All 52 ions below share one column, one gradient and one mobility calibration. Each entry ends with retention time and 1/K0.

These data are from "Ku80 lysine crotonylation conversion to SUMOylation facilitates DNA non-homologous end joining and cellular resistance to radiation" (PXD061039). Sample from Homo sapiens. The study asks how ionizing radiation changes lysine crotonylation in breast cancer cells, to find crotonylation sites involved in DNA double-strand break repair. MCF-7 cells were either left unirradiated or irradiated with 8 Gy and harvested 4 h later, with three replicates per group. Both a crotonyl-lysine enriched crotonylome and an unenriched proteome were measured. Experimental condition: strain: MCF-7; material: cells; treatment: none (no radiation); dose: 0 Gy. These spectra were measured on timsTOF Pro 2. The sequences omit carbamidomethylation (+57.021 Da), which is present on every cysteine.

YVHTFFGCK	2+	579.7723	16.4	0.908
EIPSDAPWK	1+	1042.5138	33.4	1.237
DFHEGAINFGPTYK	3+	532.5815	37.0	0.806
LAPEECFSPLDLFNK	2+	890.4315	76.0	1.131
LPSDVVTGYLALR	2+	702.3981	62.0	0.995
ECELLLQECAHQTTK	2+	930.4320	20.7	1.185
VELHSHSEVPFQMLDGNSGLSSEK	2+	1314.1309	41.8	1.336
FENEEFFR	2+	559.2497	31.2	0.901
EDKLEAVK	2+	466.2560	0.6	0.855
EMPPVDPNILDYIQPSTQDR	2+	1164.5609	78.8	1.262
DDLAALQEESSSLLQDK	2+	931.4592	63.8	1.179
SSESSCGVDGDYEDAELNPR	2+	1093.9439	25.8	1.162
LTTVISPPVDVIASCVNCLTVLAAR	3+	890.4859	86.7	1.029
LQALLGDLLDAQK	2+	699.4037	66.2	1.028
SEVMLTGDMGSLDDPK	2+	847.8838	44.0	1.111
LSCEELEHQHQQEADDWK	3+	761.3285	16.7	0.951
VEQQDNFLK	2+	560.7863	14.5	0.885
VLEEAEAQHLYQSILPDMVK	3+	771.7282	68.2	0.951
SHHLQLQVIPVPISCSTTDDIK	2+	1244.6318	49.4	1.315
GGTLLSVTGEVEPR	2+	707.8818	40.5	1.018
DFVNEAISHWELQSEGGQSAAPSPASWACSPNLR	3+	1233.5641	76.5	1.142
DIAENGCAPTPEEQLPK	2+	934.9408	29.6	1.114
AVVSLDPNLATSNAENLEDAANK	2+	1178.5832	53.4	1.293
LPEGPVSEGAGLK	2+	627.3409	24.3	0.911
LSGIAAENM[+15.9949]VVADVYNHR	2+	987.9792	36.8	1.203
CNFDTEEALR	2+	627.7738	21.0	0.951
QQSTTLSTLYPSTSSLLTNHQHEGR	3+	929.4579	39.4	1.040
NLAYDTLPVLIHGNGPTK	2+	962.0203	51.2	1.237
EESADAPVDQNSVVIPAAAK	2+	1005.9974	34.7	1.174
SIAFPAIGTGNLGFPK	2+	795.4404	70.1	1.069
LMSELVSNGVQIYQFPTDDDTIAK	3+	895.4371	71.7	1.004
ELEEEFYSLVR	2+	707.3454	60.7	0.997
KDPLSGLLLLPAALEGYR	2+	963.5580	82.6	1.169
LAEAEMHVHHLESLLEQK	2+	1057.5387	35.7	1.266
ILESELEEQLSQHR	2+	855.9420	36.2	1.132
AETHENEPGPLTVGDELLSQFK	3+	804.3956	73.7	0.967
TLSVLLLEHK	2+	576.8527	37.3	0.947
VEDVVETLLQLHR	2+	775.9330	62.8	1.099
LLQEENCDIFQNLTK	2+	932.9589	54.8	1.147
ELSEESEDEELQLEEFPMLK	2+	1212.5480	72.6	1.277
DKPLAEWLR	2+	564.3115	35.2	0.873
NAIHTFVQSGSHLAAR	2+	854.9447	19.4	1.176
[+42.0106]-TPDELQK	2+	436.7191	9.5	0.800
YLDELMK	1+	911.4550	29.8	1.151
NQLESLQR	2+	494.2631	9.5	0.839
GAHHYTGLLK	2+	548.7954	3.9	0.895
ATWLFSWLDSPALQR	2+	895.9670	84.4	1.120
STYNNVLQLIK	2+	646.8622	52.7	0.977
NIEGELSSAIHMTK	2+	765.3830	42.6	1.114
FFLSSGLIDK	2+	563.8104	53.2	0.920
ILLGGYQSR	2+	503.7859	21.2	0.862
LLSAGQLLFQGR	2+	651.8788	55.0	0.973